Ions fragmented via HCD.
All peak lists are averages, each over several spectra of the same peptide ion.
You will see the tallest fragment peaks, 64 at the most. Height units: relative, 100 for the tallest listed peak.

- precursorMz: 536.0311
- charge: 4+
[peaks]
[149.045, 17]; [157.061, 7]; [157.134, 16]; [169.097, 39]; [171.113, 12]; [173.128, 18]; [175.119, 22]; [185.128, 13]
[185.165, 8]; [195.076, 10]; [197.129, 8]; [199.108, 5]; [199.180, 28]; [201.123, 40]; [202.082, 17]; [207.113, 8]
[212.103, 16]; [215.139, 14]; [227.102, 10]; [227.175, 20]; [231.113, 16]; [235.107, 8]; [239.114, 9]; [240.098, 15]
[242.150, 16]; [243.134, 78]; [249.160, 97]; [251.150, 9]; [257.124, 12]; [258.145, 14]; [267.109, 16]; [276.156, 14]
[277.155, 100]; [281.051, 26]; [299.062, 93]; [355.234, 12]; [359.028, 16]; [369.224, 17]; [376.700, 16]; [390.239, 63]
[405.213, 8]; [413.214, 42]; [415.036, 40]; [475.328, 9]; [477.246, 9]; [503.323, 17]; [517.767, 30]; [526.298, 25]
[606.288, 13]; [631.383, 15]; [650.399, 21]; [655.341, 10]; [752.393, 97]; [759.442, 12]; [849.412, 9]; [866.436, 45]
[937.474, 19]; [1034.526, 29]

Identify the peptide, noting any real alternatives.
#1 YLLLQQFSNPANPEIHEK (high)

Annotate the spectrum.
277.155 = b(2), 752.393 = y(6), 249.160 = a(2), 243.134 = int EI, 390.239 = b(3), 866.436 = y(7), 413.214 = y(3), 169.097 = int PA, 517.767 = y(9)++, 1034.526 = y(9), 199.180 = int LL-CO, 526.298 = y(4), 227.175 = int LL, 937.474 = y(8), 202.082 = int SN, 503.323 = b(4), 212.103 = int NP, 242.150 = int LQ, 376.700 = y(6)++, 267.109 = int HE, 631.383 = b(5), 215.139 = int EI-CO, 258.145 = y(2)-H2O, 276.156 = y(2), 606.288 = int PEIHE, 355.234 = int LLQ, 257.124 = int QQ, 759.442 = b(6), 227.102 = int PE, 655.341 = y(5), 849.412 = y(7)-NH3, 477.246 = int PEIH, 475.328 = a(4), 239.114 = int HE-CO, 251.150 = int IH, 235.107 = int FS, 207.113 = y(3)++, 199.108 = int PE-CO